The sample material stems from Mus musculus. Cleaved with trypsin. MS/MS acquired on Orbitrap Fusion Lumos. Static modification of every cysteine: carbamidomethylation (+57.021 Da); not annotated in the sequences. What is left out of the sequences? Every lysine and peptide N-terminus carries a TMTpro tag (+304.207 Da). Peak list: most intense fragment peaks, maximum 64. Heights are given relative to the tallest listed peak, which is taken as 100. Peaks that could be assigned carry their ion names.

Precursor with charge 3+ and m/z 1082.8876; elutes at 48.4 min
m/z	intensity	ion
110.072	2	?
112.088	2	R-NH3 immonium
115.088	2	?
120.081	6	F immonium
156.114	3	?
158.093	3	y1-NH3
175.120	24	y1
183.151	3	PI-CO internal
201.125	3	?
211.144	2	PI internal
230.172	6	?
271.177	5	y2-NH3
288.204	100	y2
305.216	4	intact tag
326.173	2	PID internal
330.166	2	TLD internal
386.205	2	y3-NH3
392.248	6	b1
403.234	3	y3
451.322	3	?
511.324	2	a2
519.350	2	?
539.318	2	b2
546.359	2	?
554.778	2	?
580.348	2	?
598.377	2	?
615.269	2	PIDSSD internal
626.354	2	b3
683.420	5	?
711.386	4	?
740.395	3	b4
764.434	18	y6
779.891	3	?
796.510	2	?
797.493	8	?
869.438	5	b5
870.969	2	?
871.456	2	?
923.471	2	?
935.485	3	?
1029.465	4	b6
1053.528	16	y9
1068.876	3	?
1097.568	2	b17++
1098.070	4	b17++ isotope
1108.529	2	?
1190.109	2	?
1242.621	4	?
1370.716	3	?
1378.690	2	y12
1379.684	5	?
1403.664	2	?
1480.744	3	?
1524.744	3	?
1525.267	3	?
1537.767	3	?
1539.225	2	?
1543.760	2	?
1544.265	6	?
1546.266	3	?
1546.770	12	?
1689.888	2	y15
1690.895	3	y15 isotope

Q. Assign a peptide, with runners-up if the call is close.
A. SFSNECLGTTRPITPIDSSDFTLDIR (confidence 0.99)